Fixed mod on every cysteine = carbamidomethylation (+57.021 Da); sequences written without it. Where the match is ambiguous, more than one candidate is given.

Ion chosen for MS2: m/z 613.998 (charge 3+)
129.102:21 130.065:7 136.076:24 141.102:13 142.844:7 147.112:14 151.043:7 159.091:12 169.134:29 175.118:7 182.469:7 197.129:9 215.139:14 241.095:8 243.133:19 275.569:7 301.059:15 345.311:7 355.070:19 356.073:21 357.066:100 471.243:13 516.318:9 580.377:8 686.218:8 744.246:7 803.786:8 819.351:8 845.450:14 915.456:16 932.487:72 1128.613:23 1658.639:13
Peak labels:
ion	m/z
y1 +R	175.12
y4 +DLL	516.32
y7 +NSQ	845.45
y8 +S	932.49
y10 +PV	1128.61
b4	471.24
y8-NH3	915.46
Leading candidate: IDLEIQPVSNSQDLLR
Confidence in the match: high, 90%
Could also be: none close
Mods: none; Matched intensity: 27%; Bonds covered: 6 of 15; Protein match: TonB-dependent receptor (Fjoh_3901, A5FD15); Protein positions: 115-130; Protein's organism: Flavobacterium johnsoniae; Measured neutral mass: 1838.972 Da

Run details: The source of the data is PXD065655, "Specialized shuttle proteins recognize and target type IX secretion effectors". Source species: Flavobacterium johnsoniae. The protein sample was treated with trypsin for digestion. Acquired on Q Exactive Plus. Multiply charged fragments may be listed at their singly charged m/z, since the data were charge-deconvoluted.